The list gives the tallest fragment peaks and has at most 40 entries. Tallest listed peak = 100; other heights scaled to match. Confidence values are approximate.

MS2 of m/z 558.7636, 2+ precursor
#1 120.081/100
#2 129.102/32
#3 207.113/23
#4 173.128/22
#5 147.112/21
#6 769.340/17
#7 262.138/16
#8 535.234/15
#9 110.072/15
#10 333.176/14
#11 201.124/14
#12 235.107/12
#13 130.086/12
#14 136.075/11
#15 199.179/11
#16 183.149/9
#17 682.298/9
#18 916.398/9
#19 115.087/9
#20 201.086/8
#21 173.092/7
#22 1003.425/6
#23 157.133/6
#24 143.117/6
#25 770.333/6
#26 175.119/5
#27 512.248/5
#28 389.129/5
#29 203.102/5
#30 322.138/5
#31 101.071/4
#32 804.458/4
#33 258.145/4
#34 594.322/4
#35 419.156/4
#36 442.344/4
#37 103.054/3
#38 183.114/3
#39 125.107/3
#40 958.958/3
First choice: LSFSFSDADK [99%]
Mods: none | Formula: C50H73N11O18 | Bonds covered: 8 of 9 | Observed mass: 1115.513 Da | Stretches of unproven order: S6-D7
Peaks accounted for:
#1 120.081/100 = imm. F
#2 129.102/32 = y1-H2O+
#3 207.113/23 = int SF-CO
#4 173.128/22 = a2+
#5 147.112/21 = y1+
#6 769.340/17 = y7+
#7 262.138/16 = y2+
#8 535.234/15 = y5+
#9 110.072/15 = ?
#10 333.176/14 = y3+
#11 201.124/14 = b2+
#12 235.107/12 = int SF
#13 130.086/12 = y1-NH3+
#14 136.075/11 = ?
#15 199.179/11 = ?
#16 183.149/9 = ?
#17 682.298/9 = y6+
#18 916.398/9 = y8+
#19 115.087/9 = ?
#20 201.086/8 = ?
#21 173.092/7 = ?
#22 1003.425/6 = y9+
#23 157.133/6 = ?
#24 143.117/6 = ?
#25 770.333/6 = ?
#26 175.119/5 = ?
#27 512.248/5 = ?
#28 389.129/5 = int SDAD
#29 203.102/5 = ?
#30 322.138/5 = int SFS
#31 101.071/4 = ?
#32 804.458/4 = ?
#33 258.145/4 = ?
#34 594.322/4 = ?
#35 419.156/4 = ?
#36 442.344/4 = ?
#37 103.054/3 = ?
#38 183.114/3 = b2-H2O+
#39 125.107/3 = ?
#40 958.958/3 = ?

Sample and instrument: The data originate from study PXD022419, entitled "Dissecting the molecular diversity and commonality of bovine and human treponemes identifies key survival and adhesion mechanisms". Sample details: material: cell pellet. Digestion protease: trypsin. Instrument used: Q Exactive.